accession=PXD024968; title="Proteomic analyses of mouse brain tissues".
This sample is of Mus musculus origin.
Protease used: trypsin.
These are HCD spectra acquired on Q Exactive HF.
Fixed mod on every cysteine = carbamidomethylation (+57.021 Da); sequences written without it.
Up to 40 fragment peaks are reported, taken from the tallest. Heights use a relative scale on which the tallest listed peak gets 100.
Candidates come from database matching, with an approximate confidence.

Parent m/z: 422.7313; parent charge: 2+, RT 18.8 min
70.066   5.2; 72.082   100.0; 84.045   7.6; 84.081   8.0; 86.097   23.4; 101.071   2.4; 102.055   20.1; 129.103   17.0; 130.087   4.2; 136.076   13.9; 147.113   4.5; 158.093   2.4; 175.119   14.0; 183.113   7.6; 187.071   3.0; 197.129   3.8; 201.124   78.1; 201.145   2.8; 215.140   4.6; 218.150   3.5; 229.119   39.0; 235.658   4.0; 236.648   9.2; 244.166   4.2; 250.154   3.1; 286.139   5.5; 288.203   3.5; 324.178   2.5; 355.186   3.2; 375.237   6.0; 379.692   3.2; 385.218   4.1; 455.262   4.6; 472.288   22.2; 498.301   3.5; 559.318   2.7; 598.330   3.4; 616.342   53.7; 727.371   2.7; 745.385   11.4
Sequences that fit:
1) VEGSPSLR, almost certain, 99%
Modifications: none
Calculated monoisotopic mass: 843.4450 Da
Error: +3.6 ppm
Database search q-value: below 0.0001
Organism: Mus musculus
Precursor neutral mass: 843.448 Da
Residues the ladder does not order: none
Fragment annotation: 175.119: y1; 288.203: y2; 375.237: y3; 472.288: y4; 236.648: y4++; 559.318: y5; 616.342: y6; 745.385: y7; 229.119: b2; 286.139: b3; 158.093: y1-NH3; 455.262: y4-NH3; 598.330: y6-H2O; 727.371: y7-H2O; 201.124: a2; 187.071: internal EG; 70.066: P immonium; 72.082: V immonium; 84.045: E-H2O immonium; 86.097: L/I immonium; 102.055: E immonium